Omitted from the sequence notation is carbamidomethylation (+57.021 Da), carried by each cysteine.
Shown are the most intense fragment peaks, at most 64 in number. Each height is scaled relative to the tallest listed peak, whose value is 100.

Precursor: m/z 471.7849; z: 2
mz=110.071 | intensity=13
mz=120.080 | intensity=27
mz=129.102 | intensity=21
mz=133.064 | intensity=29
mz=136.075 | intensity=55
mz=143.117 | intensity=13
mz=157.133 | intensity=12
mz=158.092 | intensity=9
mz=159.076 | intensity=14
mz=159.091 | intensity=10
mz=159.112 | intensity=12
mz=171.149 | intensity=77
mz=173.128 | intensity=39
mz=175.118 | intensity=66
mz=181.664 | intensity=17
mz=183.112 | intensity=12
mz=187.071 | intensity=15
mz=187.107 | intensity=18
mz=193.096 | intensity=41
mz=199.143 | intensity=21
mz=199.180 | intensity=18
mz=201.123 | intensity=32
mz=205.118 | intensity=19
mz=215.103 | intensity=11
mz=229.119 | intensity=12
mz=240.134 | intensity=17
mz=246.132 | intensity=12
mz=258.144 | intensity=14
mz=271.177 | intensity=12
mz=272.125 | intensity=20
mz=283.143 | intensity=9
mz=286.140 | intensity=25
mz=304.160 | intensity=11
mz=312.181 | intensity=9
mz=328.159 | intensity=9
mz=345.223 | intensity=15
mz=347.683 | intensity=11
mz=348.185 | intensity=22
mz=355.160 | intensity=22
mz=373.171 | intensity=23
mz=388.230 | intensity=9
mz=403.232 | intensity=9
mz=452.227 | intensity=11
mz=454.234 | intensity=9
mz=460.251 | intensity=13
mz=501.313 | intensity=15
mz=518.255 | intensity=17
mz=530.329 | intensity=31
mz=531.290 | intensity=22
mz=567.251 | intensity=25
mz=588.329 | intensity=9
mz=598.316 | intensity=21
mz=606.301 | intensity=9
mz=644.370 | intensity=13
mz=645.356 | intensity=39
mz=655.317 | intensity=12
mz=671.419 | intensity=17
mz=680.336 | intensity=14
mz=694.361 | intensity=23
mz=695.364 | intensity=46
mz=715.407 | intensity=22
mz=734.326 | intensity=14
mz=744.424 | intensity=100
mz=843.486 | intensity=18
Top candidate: VVVDELIR (99%)
Chemical formula: C42H75N11O13 | Monoisotopic mass: 941.5546 Da | Precursor error: +0.7 ppm | Intensity explained: 27% | Bonds covered: 5 of 7 | Source protein: 2-succinyl-5-enolpyruvyl-6-hydroxy-3-cyclohexene-1-carboxylate synthase (menD, P9WK11) | Location: 10-17 | Organism: Mycobacterium tuberculosis | Measured neutral mass: 941.555 Da | Order not shown by the fragments: E5-I7
Peak labels: [(175.118, "y1+"), (530.329, "y4+"), (645.356, "y5+"), (744.424, "y6+"), (843.486, "y7+"), (199.143, "b2+"), (158.092, "y1-NH3+"), (271.177, "y2-NH3+"), (171.149, "a2+")]

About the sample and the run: The sample derives from Mycobacterium tuberculosis H37Rv. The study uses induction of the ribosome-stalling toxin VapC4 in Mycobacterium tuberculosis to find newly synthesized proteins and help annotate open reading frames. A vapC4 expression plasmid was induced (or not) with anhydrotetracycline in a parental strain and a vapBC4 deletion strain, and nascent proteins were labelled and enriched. The peptides come from proteins digested with trypsin. Tandem mass spectra were obtained on Orbitrap Eclipse.